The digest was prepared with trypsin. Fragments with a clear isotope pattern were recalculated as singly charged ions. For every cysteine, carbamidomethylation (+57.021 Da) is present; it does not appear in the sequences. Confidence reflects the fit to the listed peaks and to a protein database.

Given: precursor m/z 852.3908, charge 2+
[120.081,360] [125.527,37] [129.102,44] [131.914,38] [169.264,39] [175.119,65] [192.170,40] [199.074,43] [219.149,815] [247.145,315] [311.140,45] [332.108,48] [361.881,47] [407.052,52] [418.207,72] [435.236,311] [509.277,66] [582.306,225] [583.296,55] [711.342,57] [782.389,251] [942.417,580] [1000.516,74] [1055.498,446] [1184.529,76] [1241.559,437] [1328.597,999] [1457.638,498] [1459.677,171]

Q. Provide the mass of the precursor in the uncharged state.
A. By the relation M = (m/z − 1.00728) × 2, M is 1702.767 Da.

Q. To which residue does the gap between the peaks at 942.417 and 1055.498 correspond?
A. Peak-to-peak difference 113.081; matches leucine or isoleucine (L/I), residue mass 113.084.

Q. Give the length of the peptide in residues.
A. The peptide has 14 residues.

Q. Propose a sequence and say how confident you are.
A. FVESGELCAEFPYR
Assignment confidence: 99%

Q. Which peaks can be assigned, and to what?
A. 1328.60 y11, 219.15 a2, 942.42 y7, 1457.64 y12, 1055.50 y8, 1241.56 y10, 120.08 immonium F, 247.15 b2, 435.24 y3, 782.39 y6, 582.31 y4, 1184.53 y9, 418.21 y3-NH3, 175.12 y1, 711.34 y5

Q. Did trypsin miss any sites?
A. Zero missed sites.

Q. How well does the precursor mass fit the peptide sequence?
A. The expected m/z is 852.3903, making the error +0.6 ppm.